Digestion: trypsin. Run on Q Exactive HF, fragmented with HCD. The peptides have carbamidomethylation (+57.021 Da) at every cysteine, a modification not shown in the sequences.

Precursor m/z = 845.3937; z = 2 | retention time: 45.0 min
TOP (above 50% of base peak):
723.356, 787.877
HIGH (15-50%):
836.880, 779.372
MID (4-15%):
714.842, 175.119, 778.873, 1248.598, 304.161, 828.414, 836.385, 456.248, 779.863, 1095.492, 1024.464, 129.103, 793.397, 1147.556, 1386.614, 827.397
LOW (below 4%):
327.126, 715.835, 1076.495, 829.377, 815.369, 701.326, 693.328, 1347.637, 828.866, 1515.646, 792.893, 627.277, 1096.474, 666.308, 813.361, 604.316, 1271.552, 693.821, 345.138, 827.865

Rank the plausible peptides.
DEPPRAPWNHGEER
Match confidence: 0.99

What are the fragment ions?
y1 (175.12) | y2 (304.16) | y5 (627.28) | y8 (1024.46) | y9 (1095.49) | y12 2+ (723.36) | y13 2+ (787.88) | b6 (666.31) | b12 (1386.61) | b12 2+ (693.82) | b13 (1515.65) | y12-NH3 2+ (714.84) | y13-H2O 2+ (778.87) | y13-NH3 2+ (779.37) | precursor-H2O 2+ (836.39) | precursor-NH3 2+ (836.88)

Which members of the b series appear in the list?
b6, b12 and b13.

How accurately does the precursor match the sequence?
Compared with the calculated m/z (845.3900), the error amounts to +4.3 ppm.